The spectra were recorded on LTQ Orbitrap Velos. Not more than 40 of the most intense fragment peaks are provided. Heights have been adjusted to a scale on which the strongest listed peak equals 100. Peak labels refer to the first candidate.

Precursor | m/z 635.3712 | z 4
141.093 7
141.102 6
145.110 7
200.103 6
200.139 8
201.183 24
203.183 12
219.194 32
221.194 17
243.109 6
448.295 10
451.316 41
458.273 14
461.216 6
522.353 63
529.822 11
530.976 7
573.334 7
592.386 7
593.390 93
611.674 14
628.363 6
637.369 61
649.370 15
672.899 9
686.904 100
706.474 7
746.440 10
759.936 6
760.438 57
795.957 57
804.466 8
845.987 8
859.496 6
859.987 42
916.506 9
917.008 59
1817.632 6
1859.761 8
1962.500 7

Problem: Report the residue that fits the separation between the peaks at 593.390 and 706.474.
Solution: A difference of 113.084 is observed; it matches leucine or isoleucine (L/I), residue mass 113.084.

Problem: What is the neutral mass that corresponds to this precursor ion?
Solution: Neutral mass: 2537.456 Da; formula: (m/z − 1.00728) × 4.

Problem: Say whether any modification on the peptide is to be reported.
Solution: Yes. Modification list: an iTRAQ 8-plex tag on the N-terminus, an iTRAQ 8-plex tag on K3 and an iTRAQ 8-plex tag on K15.

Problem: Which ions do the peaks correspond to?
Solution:
451.316,y1
522.353,y2
593.390,y3
706.474,y4
448.295,b3++
529.822,b4++
637.369,b6++
686.904,b7++
760.438,b8++
795.957,b9++
859.987,b10++
917.008,b11++
628.363,b6-H2O++
200.103,int. AQ
243.109,int. QN
461.216,int. FAQN

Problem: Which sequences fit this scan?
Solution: [+304.2054]-TGK[+304.2054]YSQVFAQNIAAK[+304.2054]
Estimated confidence: near certain, 99%